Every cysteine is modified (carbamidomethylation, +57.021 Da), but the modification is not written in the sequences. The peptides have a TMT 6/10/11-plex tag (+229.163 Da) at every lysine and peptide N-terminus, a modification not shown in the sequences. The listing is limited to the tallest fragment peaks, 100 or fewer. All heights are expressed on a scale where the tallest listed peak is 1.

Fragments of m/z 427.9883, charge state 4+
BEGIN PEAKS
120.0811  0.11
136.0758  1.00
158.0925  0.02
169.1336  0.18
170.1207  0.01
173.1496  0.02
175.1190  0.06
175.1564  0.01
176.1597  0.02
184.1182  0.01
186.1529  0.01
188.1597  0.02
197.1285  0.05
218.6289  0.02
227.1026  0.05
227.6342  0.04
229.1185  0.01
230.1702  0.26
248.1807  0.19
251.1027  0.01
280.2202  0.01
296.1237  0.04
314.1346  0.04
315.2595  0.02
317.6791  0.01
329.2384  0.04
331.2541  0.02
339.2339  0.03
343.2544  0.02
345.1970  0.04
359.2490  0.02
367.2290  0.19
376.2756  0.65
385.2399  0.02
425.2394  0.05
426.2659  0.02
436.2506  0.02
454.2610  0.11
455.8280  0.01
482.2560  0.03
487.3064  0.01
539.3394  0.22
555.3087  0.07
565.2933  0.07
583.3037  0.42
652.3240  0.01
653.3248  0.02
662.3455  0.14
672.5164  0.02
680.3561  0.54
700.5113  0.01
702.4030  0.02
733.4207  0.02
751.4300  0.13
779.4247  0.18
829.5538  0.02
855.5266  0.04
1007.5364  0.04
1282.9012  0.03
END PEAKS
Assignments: Y immonium (136.08) | PV-CO internal (169.13) | b1++ (184.12) | PV internal (197.13) | b2-H2O++ (218.63) | EP internal (227.10) | b2++ (227.63) | ID internal (229.12) | intact tag (230.17) | SEP-H2O internal (296.12) | SEP internal (314.13) | a1 (339.23) | y1-NH3 (359.25) | b1 (367.23) | y1 (376.28) | PVID internal (425.24) | a2 (426.27) | b2-H2O (436.25) | b2 (454.26) | y2 (539.34) | a3 (555.31) | b3-H2O (565.29) | b3 (583.30) | b4-H2O (662.35) | b4 (680.36) | y3 (702.40) | a5 (751.43) | b5 (779.42) | b7 (1007.54)
Best hit: HSEPVIDYYK
P(correct): 99%
Modified residues: only the fixed ones
Elemental formula: C74[13C]8H123N15[15N]2O22
Monoisotopic mass: 1707.9238 Da
Cleavages seen: 8 of 9
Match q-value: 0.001
Neutral mass: 1707.924 Da
Order not shown by the fragments: I6-D7

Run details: Conditions of this sample: organism: Eulimnogammarus verrucosus; material: whole body; mixed conditions: heat shock (24.6 °C, 24 h), control 6 °C before and after exposition, pooled reference. Digested with trypsin. Acquisition instrument: Q Exactive. Multiply charged fragments may be listed at their singly charged m/z, since the data were charge-deconvoluted.